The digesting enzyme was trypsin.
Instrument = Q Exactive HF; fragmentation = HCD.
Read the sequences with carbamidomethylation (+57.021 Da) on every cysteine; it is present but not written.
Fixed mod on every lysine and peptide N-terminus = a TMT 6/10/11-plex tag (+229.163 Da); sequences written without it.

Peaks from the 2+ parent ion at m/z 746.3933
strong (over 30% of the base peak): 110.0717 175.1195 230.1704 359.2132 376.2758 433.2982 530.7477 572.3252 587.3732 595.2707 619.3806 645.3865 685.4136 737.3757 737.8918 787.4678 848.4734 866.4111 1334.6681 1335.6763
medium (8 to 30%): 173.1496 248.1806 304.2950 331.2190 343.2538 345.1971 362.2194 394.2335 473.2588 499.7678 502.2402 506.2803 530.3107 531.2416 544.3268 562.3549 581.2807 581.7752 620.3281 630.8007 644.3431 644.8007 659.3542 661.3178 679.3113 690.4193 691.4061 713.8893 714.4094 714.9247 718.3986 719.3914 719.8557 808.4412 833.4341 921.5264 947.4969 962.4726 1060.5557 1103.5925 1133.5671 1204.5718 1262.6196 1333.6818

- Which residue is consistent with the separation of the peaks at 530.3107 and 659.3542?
  The gap comes to 129.0435. The residue that fits is glutamate (E), residue mass 129.0426.

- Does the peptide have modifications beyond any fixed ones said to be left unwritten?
  No.

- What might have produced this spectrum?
  EFNVNENQLR (99%)

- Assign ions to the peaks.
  [(175.12, "y1"), (230.17, "cleaved tag"), (331.22, "a1"), (359.21, "b1"), (506.28, "b2"), (530.31, "y4"), (620.33, "b3"), (659.35, "y5"), (719.39, "b4"), (737.38, "p-H2O²⁺"), (737.89, "p-NH3²⁺"), (833.43, "b5"), (962.47, "b6"), (1133.57, "y9"), (1204.57, "b8")]

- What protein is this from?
  1-phosphatidylinositol 4,5-bisphosphate phosphodiesterase gamma-2 (Plcg2, P24135), residues 1234 to 1243.

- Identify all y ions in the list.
  y1, y4, y5 and y9.

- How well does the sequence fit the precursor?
  Since the calculated m/z is 746.3913, the error works out to +2.7 ppm.

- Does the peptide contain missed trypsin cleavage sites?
  None.